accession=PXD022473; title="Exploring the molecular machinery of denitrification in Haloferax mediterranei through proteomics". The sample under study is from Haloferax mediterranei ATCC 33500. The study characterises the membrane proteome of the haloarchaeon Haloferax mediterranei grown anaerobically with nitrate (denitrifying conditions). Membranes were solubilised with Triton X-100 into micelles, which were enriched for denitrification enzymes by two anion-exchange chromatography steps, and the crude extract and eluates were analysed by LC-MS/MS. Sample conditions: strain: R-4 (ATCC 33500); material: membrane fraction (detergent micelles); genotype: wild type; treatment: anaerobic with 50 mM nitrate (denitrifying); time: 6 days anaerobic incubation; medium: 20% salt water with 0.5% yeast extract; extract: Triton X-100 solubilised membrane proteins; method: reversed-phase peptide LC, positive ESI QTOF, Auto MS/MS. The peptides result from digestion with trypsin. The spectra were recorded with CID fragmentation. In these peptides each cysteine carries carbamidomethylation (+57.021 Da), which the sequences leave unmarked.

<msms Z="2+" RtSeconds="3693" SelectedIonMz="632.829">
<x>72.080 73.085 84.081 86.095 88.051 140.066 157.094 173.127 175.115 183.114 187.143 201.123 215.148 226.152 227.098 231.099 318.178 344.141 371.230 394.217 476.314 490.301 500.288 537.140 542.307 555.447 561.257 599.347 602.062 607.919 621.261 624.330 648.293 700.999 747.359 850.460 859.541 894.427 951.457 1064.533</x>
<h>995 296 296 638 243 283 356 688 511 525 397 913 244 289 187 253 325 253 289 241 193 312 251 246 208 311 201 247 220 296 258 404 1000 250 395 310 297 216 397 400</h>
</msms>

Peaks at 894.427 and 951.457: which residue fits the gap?
For a gap of 57.030, the match is glycine (G), with residue mass 57.021.

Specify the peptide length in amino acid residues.
It has 12 residues.

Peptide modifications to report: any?
No modifications to list.

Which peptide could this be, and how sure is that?
VTLGFVSAEADR, probability 0.99

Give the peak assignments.
y6 (648.293), imm. V (72.080), b2 (201.123), a2 (173.127), imm. L/I (86.095), b2-H2O (183.114), y10 (1064.533), y9 (951.457), y7 (747.359), int LGF (318.178), b4 (371.230), b5-H2O (500.288), b6-H2O (599.347), y8 (894.427), y5 (561.257)